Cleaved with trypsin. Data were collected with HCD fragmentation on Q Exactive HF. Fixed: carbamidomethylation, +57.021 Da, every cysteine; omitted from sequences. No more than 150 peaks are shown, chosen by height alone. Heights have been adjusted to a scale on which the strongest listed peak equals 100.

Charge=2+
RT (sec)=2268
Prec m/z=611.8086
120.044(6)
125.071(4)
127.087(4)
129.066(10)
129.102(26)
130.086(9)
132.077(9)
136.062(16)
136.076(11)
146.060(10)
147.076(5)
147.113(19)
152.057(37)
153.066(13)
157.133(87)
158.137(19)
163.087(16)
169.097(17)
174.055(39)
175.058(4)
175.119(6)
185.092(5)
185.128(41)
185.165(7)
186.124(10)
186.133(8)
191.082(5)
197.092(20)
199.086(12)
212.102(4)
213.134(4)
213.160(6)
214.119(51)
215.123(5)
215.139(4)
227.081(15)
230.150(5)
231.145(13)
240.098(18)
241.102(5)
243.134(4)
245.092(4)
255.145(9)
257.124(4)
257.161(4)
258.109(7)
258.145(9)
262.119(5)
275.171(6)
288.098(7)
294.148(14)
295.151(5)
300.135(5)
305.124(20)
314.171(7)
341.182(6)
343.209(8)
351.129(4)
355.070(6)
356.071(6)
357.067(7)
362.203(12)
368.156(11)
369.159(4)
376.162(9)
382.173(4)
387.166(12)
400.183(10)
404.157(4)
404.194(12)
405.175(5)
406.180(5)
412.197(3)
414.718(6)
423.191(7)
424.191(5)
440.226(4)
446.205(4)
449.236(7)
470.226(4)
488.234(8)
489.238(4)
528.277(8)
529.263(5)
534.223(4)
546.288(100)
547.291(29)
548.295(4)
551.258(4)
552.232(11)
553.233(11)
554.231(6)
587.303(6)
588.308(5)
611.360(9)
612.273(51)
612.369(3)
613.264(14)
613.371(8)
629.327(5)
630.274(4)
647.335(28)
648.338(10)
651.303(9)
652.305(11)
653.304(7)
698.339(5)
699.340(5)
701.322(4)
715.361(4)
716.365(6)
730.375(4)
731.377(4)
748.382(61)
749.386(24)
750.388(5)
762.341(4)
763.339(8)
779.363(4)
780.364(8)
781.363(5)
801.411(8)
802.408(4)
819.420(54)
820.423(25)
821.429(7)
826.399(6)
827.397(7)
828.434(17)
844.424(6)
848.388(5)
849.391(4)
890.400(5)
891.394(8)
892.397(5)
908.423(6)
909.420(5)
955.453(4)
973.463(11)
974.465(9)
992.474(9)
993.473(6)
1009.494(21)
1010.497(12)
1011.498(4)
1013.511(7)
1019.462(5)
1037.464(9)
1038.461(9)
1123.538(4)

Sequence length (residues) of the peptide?
11 amino acid residues.

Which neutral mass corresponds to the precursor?
Evaluating 2 × (m/z − 1.00728) gives 1221.603 Da.

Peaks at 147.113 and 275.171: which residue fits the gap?
The two peaks differ by 128.058; this matches glutamine (Q), residue mass 128.059.

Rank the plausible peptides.
VNW[+3.9949]ATTPSSQK
Confidence: highly likely, 90%
Other possibilities: none

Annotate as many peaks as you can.
546.288 is y5; 748.382 is y7; 819.420 is y8; 214.119 is b2; 547.291 is y5 13C; 647.335 is y6; 129.102 is y1-H2O; 820.423 is y8 13C; 749.386 is y7 13C; 1009.494 is y9; 197.092 is b2-NH3; 147.113 is y1; 1010.497 is y9 13C; 404.194 is b3; 362.203 is y3; 387.166 is b3-NH3; 648.338 is y6 13C; 400.183 is internal-PSSQ; 186.124 is a2; 130.086 is y1-NH3; 992.474 is y9-NH3; 258.145 is y2-NH3; 376.162 is internal-NW[+3.9949]A; 528.277 is y5-H2O; 801.411 is y8-H2O; 449.236 is y4; 821.429 is y8 13C2; 275.171 is y2; 993.473 is y9-NH3 13C; 629.327 is y6-H2O; 750.388 is y7 13C2; 215.123 is b2 13C; 529.263 is y5-NH3; 1123.538 is y10; 730.375 is y7-H2O; 548.295 is y5 13C2; 802.408 is y8-H2O 13C; 257.161 is y2-H2O; 1011.498 is y9 13C2

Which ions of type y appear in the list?
y1, y2, y3, y4, y5, y6, y7, y8, y9 and y10.

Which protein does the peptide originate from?
Cytotoxic granule associated RNA binding protein TIA1 (TIA1, P31483), residues 78 to 88; the same sequence is also encoded elsewhere (other genes: 1).

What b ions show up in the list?
b2 and b3.

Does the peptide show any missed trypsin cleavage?
None were missed.